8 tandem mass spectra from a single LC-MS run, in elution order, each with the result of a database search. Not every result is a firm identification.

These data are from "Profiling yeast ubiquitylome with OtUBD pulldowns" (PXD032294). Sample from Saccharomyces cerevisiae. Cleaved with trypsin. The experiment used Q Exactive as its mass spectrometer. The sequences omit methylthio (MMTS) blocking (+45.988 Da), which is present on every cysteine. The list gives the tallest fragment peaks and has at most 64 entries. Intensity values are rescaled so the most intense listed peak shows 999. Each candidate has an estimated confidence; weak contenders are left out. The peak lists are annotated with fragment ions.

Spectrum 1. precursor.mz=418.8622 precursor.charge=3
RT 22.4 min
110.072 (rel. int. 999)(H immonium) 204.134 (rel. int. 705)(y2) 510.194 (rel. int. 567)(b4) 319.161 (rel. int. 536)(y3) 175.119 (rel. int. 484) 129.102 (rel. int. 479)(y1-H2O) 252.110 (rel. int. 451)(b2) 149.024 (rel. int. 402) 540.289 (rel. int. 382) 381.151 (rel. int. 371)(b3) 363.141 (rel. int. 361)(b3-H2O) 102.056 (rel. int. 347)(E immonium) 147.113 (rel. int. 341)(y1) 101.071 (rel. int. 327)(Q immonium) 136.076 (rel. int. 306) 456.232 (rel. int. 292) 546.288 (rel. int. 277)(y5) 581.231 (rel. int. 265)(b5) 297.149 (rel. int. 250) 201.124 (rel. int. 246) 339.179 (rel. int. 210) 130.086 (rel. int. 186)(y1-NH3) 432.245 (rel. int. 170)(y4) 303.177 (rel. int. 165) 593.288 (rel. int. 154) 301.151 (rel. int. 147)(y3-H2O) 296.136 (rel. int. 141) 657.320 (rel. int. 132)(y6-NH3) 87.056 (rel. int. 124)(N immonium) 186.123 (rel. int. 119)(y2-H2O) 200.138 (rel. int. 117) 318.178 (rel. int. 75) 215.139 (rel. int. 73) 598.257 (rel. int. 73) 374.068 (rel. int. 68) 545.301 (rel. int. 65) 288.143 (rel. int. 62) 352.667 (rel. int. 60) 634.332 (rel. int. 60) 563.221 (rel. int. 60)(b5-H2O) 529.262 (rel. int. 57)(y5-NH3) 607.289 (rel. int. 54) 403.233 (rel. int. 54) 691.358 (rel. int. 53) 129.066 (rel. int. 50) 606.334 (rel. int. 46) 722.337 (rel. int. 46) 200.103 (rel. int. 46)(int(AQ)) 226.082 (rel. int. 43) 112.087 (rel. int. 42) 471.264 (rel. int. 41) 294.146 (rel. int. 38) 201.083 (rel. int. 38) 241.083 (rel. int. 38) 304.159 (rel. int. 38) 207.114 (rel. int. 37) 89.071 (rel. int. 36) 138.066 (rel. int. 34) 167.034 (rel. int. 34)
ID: HNEEAQNLN[Deamidated]GK
Reliability: 0.98

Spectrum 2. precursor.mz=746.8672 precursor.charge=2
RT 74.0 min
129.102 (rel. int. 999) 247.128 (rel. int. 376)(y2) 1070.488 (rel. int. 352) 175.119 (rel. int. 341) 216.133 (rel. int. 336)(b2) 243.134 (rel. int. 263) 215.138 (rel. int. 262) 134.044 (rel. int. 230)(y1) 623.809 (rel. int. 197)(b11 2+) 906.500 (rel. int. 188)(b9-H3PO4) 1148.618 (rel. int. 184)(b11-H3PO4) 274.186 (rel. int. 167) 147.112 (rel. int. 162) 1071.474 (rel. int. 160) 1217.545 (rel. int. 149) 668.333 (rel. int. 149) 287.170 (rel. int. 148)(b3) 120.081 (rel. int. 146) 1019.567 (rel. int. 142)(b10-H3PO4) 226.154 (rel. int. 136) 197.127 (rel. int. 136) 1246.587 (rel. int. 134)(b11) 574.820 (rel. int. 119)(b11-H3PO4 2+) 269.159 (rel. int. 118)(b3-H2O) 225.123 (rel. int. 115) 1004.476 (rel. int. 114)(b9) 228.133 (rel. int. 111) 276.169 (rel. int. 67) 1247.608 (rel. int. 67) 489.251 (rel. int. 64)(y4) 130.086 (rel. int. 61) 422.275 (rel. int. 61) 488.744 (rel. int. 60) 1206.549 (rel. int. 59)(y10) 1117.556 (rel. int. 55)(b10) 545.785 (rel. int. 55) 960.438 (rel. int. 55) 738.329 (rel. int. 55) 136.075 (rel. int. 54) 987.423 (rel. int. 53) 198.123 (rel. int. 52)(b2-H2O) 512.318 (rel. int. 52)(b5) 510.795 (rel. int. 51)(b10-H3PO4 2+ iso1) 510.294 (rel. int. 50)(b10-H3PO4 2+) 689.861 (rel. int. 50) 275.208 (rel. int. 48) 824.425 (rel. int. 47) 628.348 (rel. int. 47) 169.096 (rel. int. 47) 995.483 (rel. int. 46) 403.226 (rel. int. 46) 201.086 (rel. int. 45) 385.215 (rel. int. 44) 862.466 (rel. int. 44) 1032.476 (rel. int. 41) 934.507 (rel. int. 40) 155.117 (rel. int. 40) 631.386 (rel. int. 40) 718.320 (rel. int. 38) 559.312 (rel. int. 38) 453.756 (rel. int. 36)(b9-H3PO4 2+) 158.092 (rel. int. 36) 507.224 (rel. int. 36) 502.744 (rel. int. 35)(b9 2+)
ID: SKAPKS[Phospho]PEVIEID
Reliability: 0.90

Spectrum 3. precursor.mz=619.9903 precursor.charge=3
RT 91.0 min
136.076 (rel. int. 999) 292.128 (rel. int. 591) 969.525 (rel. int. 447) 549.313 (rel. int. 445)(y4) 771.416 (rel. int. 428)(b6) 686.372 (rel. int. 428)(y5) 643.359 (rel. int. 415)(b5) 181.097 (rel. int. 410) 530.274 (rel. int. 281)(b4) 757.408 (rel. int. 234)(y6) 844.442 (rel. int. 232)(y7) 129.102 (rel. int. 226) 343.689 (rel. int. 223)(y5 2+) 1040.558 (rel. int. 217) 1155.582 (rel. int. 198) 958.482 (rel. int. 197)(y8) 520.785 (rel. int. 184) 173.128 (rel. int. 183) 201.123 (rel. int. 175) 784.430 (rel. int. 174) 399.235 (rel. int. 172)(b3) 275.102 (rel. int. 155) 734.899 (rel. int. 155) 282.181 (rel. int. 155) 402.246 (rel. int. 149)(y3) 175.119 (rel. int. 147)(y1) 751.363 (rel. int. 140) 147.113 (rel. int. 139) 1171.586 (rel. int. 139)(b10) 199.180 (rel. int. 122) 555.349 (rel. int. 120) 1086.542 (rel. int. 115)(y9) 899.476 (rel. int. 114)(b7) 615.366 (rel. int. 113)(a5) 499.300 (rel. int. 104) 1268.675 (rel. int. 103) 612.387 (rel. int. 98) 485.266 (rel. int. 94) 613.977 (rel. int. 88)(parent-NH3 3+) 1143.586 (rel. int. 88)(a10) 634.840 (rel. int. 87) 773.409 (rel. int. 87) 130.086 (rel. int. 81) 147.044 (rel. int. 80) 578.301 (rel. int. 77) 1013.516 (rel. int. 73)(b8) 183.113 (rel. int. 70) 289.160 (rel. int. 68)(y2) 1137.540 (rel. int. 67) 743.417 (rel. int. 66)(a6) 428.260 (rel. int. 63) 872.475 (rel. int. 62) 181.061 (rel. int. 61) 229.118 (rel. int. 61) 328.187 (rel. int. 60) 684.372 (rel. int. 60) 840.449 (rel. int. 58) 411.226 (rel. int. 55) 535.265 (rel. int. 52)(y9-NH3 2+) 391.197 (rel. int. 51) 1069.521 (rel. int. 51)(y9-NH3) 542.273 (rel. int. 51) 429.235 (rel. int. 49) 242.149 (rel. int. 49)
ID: RLEMLQQNSAHFLNR isolated at M+1
Reliability: 0.99

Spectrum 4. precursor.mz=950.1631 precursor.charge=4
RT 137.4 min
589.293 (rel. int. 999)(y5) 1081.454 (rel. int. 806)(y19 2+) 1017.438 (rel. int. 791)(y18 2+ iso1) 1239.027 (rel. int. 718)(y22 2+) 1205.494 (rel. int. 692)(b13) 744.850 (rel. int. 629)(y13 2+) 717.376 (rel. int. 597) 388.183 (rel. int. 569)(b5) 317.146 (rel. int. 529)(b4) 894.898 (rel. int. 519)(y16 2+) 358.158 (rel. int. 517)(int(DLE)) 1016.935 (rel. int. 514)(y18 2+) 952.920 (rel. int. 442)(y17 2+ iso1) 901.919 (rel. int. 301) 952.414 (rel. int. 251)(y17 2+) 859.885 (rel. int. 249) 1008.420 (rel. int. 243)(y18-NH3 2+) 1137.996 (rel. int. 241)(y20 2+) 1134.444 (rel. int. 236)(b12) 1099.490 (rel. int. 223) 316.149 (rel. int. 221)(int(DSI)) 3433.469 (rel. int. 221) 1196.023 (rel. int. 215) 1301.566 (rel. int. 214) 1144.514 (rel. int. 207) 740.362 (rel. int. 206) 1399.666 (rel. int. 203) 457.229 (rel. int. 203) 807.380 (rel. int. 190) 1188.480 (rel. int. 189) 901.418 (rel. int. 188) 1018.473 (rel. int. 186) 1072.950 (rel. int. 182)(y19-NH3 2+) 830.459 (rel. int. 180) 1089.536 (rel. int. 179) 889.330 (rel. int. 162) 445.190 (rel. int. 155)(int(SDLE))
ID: SSAAASDNDSIDAISDLEEDANDGLVDRDEDEGVER isolated at M+3
Reliability: 0.90

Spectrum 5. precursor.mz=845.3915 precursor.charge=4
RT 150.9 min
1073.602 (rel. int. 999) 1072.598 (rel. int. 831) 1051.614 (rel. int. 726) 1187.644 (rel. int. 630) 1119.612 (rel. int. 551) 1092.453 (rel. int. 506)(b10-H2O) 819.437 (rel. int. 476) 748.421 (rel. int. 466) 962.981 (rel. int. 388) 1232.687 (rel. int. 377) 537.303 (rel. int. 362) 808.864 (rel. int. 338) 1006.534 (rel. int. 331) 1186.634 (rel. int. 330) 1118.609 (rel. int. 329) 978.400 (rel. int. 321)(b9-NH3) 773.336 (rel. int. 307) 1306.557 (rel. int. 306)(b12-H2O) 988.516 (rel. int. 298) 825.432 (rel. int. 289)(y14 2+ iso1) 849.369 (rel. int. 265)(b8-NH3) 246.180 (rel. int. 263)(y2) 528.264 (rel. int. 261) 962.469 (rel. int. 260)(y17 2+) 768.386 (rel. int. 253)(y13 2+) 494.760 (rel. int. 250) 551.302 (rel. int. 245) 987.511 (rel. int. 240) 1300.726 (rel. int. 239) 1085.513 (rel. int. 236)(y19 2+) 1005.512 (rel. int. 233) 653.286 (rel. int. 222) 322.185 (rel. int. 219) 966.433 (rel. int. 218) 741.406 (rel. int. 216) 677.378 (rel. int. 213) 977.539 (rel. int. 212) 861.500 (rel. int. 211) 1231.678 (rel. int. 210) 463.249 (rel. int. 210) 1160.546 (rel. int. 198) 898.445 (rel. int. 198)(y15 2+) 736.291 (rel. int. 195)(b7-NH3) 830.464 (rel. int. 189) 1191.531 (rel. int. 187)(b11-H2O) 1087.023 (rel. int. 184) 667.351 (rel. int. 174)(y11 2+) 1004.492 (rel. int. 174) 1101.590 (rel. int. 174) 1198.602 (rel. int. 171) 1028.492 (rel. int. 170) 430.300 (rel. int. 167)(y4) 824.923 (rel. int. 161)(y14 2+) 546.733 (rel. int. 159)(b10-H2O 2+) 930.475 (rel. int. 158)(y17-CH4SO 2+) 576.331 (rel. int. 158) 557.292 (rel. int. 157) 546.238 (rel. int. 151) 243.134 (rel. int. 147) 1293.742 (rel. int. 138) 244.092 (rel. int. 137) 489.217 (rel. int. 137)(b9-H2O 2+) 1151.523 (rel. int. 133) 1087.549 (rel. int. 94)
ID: QGSDIDHLEN[Deamidated]VDMGAM[Oxidation]ISDNRFDELEALVK
Reliability: 0.45
Not ruled out: Q[Deamidated]GSDIDHLENVDMGAM[Oxidation]ISDNRFDELEALVK (prob. 0.40); QGSDIDHLENVDMGAM[Oxidation]ISDNRFDELEALVK isolated at M+1 (prob. 0.05)

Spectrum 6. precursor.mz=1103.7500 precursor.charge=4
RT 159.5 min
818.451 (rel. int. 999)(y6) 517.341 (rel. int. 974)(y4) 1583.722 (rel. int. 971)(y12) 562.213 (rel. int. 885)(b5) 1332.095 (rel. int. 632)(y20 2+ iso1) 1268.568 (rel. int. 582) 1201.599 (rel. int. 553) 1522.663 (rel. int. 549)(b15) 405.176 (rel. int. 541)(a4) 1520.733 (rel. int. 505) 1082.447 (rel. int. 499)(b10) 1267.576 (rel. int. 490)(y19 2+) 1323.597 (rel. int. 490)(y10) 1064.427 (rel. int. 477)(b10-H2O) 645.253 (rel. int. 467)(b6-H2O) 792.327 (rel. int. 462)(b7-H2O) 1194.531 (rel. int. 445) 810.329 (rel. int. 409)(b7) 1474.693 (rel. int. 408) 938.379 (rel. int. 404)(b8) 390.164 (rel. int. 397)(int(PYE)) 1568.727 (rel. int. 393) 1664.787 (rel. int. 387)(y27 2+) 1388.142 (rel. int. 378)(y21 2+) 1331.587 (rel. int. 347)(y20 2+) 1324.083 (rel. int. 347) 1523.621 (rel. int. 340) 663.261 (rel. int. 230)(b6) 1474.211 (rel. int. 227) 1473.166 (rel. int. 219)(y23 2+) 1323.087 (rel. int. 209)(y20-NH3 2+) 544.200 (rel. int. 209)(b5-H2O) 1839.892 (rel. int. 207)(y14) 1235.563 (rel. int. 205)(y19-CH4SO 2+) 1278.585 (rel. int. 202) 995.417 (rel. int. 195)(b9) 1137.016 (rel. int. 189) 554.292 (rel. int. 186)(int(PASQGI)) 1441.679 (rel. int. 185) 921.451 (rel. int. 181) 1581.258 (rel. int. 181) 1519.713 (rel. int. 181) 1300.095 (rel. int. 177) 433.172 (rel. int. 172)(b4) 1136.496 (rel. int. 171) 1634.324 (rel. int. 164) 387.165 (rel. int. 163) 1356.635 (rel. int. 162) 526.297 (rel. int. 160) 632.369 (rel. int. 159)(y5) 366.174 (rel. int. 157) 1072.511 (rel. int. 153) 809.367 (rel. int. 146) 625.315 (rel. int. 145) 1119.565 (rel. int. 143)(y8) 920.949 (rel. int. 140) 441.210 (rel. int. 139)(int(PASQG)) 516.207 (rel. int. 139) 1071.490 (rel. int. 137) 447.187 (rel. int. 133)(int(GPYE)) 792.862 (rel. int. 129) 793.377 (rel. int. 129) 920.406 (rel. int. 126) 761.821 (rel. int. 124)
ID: DGPYETFQGSPASQGILQFDMWDQKPYGM[Oxidation]WDWDTLRK isolated at M+2
Reliability: 0.50
Not ruled out: DGPYETFQGSPASQGILQFDMWDQ[Deamidated]KPYGM[Oxidation]WDWDTLRK isolated at M+1 (prob. 0.40); DGPYETFQGSPASQ[Deamidated]GILQFDMWDQKPYGM[Oxidation]WDWDTLRK isolated at M+1 (prob. 0.05)

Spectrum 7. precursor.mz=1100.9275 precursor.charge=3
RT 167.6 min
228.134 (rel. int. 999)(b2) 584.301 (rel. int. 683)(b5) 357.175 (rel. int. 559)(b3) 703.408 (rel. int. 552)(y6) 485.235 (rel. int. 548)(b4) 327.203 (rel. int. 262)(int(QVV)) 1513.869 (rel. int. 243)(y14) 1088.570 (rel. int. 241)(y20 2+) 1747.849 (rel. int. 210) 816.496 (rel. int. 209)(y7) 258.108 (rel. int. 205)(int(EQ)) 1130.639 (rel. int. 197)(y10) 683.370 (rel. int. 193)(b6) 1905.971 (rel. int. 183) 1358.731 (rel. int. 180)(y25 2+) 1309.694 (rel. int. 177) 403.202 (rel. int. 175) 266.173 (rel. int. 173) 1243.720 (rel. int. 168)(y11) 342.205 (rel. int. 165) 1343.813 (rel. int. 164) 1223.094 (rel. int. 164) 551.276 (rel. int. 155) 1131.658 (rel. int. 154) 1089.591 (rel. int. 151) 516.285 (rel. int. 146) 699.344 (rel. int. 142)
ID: NIEQVVLTNIGNVNDYGNVINTVISNINKK isolated at M+1
Reliability: 0.90

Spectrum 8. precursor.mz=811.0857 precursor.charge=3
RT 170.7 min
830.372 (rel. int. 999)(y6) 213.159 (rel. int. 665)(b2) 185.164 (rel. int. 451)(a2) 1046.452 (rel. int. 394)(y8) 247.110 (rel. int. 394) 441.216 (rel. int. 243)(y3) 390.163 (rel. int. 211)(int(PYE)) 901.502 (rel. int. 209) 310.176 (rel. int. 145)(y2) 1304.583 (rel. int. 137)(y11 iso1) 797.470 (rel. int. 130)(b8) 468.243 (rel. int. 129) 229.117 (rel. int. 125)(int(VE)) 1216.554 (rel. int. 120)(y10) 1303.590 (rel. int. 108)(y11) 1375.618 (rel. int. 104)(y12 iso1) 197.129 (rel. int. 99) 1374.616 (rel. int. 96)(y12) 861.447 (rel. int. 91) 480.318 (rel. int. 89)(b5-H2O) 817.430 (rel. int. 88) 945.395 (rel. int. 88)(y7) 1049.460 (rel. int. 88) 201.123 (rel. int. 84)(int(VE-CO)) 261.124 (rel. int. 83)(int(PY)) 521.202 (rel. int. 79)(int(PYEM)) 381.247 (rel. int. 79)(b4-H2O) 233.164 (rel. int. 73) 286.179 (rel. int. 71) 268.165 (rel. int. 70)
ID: VLVSVVEAFIASGITDPYEMYK
Reliability: 0.90